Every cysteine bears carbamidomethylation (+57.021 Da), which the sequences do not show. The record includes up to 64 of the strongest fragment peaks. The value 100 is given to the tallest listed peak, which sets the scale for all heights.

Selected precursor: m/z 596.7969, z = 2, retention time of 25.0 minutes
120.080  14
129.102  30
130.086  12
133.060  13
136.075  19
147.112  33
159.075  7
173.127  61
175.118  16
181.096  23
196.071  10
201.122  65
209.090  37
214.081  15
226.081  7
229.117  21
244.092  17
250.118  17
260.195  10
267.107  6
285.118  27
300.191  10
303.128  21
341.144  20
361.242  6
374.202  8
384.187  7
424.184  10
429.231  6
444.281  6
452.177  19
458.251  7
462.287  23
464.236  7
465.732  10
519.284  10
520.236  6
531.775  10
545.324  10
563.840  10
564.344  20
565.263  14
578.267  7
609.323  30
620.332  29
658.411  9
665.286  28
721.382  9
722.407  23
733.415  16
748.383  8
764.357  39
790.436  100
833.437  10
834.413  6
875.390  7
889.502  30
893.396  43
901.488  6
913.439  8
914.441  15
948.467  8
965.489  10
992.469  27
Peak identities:
| m/z | ion |
|---|---|
| 147.112 | y_1 +K |
| 578.267 | y_5 |
| 665.286 | y_6 +S |
| 764.357 | y_7 +V |
| 893.396 | y_8 +E |
| 992.469 | y_9 +V |
| 201.122 | b_2 +SL |
| 300.191 | b_3 +V |
| 429.231 | b_4 +E |
| 129.102 | y_1-H2O |
| 130.086 | y_1-NH3 |
| 875.390 | y_8-H2O |
| 173.127 | a_2 |
Proposed peptide: SLVEVSCEAAK
Confidence in the match: firm, 99%
Mods: only the fixed ones
Calculated mass: 1191.5805 Da
Cleavages seen: 6 of 10
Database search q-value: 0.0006
Source protein: DEP domain-containing protein (depd-5, A0ACB1G5X2)
Position in protein: 1062-1072
Precursor neutral mass: 1191.579 Da
Stretches of unproven order: S1-L2, C7-A10

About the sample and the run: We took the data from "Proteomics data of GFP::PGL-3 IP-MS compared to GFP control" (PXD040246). Organism(s): Caenorhabditis elegans. Experimental condition: material: embryos; treatment: heat stress (26 °C); extract: GFP-Trap immunoprecipitation. Protein digestion was performed with trypsin. MS/MS on Orbitrap Exploris 480, fragmentation by HCD.